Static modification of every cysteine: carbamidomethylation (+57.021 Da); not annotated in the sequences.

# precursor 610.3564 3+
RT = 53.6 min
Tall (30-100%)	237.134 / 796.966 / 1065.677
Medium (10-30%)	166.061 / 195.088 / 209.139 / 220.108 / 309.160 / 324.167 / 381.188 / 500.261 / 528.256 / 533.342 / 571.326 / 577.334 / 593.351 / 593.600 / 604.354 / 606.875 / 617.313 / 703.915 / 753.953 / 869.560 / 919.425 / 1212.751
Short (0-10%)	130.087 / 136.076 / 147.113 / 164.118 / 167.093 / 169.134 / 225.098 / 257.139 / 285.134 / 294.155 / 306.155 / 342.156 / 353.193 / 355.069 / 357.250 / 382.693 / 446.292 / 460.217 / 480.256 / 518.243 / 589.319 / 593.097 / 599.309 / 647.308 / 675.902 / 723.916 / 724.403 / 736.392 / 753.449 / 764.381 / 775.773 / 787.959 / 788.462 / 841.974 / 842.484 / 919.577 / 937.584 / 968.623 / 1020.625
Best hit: VHSVGHFPVSIR(me2)QPLK (85%)
Modifications: dimethylation on R12; Elemental formula: C85H137N25O20; Intensity explained: 70%; Protein match: SLAIN motif-containing protein 1 (SLAIN1, Q8ND83); Residues: 460-475; Precursor neutral mass: 1828.047 Da
Ions assigned:
ion	m/z
y1-NH3	130.09
y1	147.11
int(GH-CO)	167.09
int(GH)	195.09
a2	209.14
int(HS)	225.10
b2	237.13
int(HF-CO)	257.14
int(HF)	285.13
int(VGH)	294.16
b3-H2O	306.16
b6++	309.16
b3	324.17
int(GHF)	342.16
y3	357.25
int(HSVG)	381.19
b7++	382.69
b5	480.26
y9++	533.34
y15+++	577.33
a6	589.32
b6-H2O	599.31
precursor-H2O+++	604.35
y10++	606.88
b6	617.31
y12++	703.92
a7	736.39
y13++	753.45
y13++ M+1	753.95
b7	764.38
y14-H2O++	787.96
y14-H2O++ M+1	788.46
y14++	796.97
b15++	841.97
y7	869.56
y8	968.62
y9	1065.68
y10	1212.75

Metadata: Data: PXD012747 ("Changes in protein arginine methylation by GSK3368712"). The sample was sourced from Homo sapiens. Proteolytic enzyme: trypsin. The fragments were produced by HCD.